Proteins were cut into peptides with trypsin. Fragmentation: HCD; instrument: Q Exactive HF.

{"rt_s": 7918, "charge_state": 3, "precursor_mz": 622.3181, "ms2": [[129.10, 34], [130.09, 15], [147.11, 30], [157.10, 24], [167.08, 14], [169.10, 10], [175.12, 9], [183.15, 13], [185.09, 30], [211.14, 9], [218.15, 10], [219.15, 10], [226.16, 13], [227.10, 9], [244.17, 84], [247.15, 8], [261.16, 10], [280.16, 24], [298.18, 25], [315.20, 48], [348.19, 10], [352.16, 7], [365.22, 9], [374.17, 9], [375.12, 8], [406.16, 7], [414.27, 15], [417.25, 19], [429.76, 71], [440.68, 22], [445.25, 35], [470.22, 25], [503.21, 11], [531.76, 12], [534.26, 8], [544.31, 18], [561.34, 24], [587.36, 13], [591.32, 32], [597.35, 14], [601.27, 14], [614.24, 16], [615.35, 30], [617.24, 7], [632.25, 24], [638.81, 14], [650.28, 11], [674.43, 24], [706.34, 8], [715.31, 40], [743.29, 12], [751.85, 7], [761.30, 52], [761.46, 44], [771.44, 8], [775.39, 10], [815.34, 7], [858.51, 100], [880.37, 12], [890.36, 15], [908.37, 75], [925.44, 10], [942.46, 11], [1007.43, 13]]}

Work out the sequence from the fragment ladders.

Neutral mass 1863.932 Da (precursor m/z 622.3181, 3+).

y series, C-terminal residue first, counted from water plus a proton (19.018):
y1 147.11: +128.09 = K
y2 244.17: +97.06 = P
y3 315.20: +71.03 = A
y4 414.27: +99.07 = V
y5 561.34: +147.07 = F
y6 674.43: +113.09 = L/I
y7 761.46: +87.03 = S
y8 858.51: +97.05 = P
MH+ - last y ion: 1006.43 = a stretch of undetermined residues

b series read N-terminus first; origin at a proton (1.007):
b? 375.12: +374.11 = a stretch of undetermined residues
b? 503.21: +128.09 = K
b? 632.25: +129.04 = E
b? 761.30: +129.05 = E
b? 908.37: +147.07 = F
b? 1007.43: +99.06 = V

These steps get as far as [gap 374.11]KEEFVPSLFVAPK, leaving the gaps open. Any L could be I.

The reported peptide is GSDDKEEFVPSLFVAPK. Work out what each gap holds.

The gap of 374.11 is GSDD, calculated 374.107.
The peptide's calculated mass is 1863.925 Da.

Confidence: confident, 99%
Peak labels:
mz,ion
129.10,y1-18
130.09,y1-17
147.11,y1
157.10,internal-PS-28
167.08,internal-PS-18
169.10,internal-AP
185.09,internal-PS
219.15,internal-FV-28
226.16,y2-18
244.17,y2
247.15,internal-FV
261.16,internal-LF
298.18,y3-17
315.20,y3
348.19,internal-SLF
375.12,b4
406.16,internal-EEF
414.27,y4
429.76,y8^2
445.25,internal-PSLF
503.21,b5
534.26,internal-KEEF
544.31,y5-17
561.34,y5
614.24,b6-18
615.35,internal-PSLFVA
632.25,b6
674.43,y6
743.29,b7-18
761.30,b7
761.46,y7
858.51,y8
880.37,a8
890.36,b8-18
908.37,b8
1007.43,b9